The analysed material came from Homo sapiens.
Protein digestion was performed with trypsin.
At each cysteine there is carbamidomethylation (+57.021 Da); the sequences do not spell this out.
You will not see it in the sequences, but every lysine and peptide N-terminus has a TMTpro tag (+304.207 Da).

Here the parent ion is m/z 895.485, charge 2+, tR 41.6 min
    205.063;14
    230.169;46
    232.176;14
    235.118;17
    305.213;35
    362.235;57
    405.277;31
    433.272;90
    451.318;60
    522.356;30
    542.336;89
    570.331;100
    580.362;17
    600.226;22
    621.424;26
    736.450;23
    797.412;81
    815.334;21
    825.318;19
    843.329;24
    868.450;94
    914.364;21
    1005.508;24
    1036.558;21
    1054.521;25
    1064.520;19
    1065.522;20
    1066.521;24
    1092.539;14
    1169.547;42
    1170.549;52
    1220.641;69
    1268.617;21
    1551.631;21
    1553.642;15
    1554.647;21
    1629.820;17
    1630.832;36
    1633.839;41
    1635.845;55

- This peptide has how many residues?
  13 residues.

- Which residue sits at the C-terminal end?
  Residue: lysine (K).

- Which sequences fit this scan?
  #1 GAHPSGGADDVAK	very strong

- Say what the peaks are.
  235.118 is int(HP); 305.213 is tag ion; 362.235 is b1+; 405.277 is a2+; 433.272 is b2+; 451.318 is y1+; 522.356 is y2+; 542.336 is a3+; 570.331 is b3+; 621.424 is y3+; 736.450 is y4+; 868.450 is b7+; 1036.558 is y8+; 1054.521 is b9+; 1169.547 is b10+; 1170.549 is b10+ iso1; 1220.641 is y10+; 1268.617 is b11+

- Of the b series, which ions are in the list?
  b1, b2, b3, b7, b9, b10 and b11.

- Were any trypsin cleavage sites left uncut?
  Missed sites: 0.

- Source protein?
  Cytoskeleton-associated protein 4 (CKAP4, Q07065), residues 22 to 34.